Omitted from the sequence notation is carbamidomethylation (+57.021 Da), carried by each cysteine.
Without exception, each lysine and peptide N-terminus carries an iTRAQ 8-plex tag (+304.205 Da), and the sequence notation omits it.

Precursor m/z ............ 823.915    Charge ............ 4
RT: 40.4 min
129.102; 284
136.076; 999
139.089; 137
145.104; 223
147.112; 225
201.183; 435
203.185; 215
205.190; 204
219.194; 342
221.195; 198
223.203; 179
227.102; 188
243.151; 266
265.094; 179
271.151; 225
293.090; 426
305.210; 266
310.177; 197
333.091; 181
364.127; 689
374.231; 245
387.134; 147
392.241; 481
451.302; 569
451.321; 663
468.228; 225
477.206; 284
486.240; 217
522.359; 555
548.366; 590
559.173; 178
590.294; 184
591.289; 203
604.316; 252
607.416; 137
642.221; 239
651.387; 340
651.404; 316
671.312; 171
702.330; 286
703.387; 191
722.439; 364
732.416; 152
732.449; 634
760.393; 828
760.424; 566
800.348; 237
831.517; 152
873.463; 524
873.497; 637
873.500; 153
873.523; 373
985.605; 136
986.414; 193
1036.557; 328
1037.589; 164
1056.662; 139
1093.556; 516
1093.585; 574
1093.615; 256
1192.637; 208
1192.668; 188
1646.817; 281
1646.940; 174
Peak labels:
ion	m/z
imm(Y)	136.076
int PEC	387.134
b1	392.241
y1	451.321
y2	522.359
b3	604.316
y3	651.404
b4	703.387
y4	722.439
a5	732.416
b5	760.424
b6	873.497
b7	1036.557
y7	1037.589
b8	1093.585
b9	1192.637
Peptide candidates:
- SPDVGLYGVIPECGDTYQSDLAEAK (high, 99%)
Mods: only the fixed ones | Formula: C130[13C]14H226N34[15N]2O49S | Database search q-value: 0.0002 | Protein match: IQ motif containing GTPase activating protein 1 (IQGAP1, A0ABI7Y4J9) | Species: Felis catus | Precursor neutral mass: 3291.631 Da | Order not shown by the fragments: P2-D3, I10-Q18, S19-L21

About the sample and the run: The sample was obtained from Felis catus. Sample conditions: time: 7 days post-infection. Enzymatic digestion was performed using trypsin. The instrument used was TripleTOF 5600.